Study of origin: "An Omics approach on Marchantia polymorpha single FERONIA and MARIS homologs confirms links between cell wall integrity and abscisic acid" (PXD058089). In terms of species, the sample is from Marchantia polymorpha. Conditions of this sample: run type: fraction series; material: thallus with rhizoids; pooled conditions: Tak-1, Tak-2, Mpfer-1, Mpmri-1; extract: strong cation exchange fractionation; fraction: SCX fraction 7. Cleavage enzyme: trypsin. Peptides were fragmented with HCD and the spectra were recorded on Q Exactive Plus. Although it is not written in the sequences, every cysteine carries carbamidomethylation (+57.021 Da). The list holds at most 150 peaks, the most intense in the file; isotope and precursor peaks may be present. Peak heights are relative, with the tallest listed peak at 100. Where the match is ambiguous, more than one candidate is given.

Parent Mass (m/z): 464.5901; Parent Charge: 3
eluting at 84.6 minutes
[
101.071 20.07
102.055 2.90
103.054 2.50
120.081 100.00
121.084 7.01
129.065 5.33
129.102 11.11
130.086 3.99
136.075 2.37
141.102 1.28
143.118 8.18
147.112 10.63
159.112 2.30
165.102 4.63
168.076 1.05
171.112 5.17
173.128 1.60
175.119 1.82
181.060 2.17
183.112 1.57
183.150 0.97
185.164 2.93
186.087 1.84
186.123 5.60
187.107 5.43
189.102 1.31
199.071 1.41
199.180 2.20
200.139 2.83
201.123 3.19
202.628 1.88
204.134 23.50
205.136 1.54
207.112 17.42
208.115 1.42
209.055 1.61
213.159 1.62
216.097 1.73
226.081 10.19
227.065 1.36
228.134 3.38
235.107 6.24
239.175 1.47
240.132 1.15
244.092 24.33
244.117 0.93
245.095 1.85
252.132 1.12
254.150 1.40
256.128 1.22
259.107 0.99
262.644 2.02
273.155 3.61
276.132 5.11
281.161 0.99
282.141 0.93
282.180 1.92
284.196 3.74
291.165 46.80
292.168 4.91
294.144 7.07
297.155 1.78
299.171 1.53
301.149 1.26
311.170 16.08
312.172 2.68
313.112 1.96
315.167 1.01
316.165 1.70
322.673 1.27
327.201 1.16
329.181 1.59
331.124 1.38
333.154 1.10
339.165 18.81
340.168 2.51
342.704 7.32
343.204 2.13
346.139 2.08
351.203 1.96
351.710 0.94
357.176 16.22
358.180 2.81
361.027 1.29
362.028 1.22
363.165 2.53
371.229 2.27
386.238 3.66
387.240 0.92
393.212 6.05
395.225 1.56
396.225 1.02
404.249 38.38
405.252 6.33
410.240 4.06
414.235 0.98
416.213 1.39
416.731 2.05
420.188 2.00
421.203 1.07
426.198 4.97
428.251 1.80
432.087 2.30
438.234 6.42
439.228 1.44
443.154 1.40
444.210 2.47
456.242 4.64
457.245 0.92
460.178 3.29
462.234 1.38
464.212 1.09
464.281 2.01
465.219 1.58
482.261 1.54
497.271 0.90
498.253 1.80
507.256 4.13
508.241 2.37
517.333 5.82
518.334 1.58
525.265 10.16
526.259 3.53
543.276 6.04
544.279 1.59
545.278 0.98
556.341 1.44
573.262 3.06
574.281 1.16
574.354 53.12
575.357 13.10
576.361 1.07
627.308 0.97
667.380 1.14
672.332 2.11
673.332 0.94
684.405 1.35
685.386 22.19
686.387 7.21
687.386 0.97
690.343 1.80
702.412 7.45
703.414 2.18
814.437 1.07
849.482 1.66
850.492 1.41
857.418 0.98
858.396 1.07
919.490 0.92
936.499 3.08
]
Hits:
* ENIVSFQGILSGK - near certain
Molecular formula: C62H102N16O20 | Explained intensity: 81% | Bonds covered: 11 of 12 | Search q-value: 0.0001 | Protein: ATP synthase subunit beta (AXG93_1502s1050, A0A176WFE7) | Location: 517-529 | Protein's organism: Marchantia polymorpha | Precursor neutral mass: 1390.748 Da | Stretches of unproven order: E1-N2
Fragment assignments: 101.071 is Q immonium | 102.055 is a1 | 120.081 is F immonium | 121.084 is F immonium iso1 | 129.102 is y1-18 | 130.086 is y1-17 | 143.118 is internal GI-28 | 147.112 is y1 | 171.112 is internal GI | 173.128 is internal LS-28 | 183.112 is internal LS-18 | 185.164 is internal IV-28 | 186.087 is internal QG | 186.123 is y2-18 | 187.107 is y2-17 | 200.139 is internal NI-28 | 201.123 is internal LS | 202.628 is y4(2+) | 204.134 is y2 | 205.136 is y2 iso1 | 207.112 is internal SF-28 | 208.115 is internal SF-28 iso1 | 213.159 is internal IV | 216.097 is a2 | 226.081 is b2-18 | 227.065 is b2-17 | 228.134 is internal NI | 235.107 is internal SF | 244.092 is b2 | 245.095 is b2 iso1 | 273.155 is y3-18 | 276.132 is internal FQ | 284.196 is internal GIL | 291.165 is y3 | 292.168 is y3 iso1 | 299.171 is internal QGI | 327.201 is internal NIV | 329.181 is a3 | 333.154 is internal FQG | 339.165 is b3-18 | 340.168 is b3-18 iso1 | 342.704 is y7-18(2+) | 343.204 is y7-18(2+) iso1 | 351.710 is y7(2+) | 357.176 is b3 | 358.180 is b3 iso1 | 363.165 is internal SFQ | 371.229 is internal GILS | 386.238 is y4-18 | 387.240 is y4-18 iso1 | 404.249 is y4 | 405.252 is y4 iso1 | 414.235 is internal NIVS | 416.731 is y8-17(2+) | 420.188 is internal SFQG | 428.251 is a4 | 438.234 is b4-18 | 456.242 is b4 | 457.245 is b4 iso1 | 462.234 is internal VSFQ | 517.333 is y5 | 518.334 is y5 iso1 | 525.265 is b5-18 | 543.276 is b5 | 544.279 is b5 iso1 | 545.278 is b5 iso2 | 556.341 is y6-18 | 574.354 is y6 | 575.357 is y6 iso1 | 576.361 is y6 iso2 | 672.332 is b6-18 | 673.332 is b6-18 iso1 | 684.405 is y7-18 | 685.386 is y7-17 | 686.387 is y7-17 iso1 | 687.386 is y7-17 iso2 | 690.343 is b6 | 702.412 is y7 | 703.414 is y7 iso1 | 849.482 is y8 | 850.492 is y8 iso1 | 857.418 is b8-18 | 858.396 is b8-17 | 919.490 is y9-17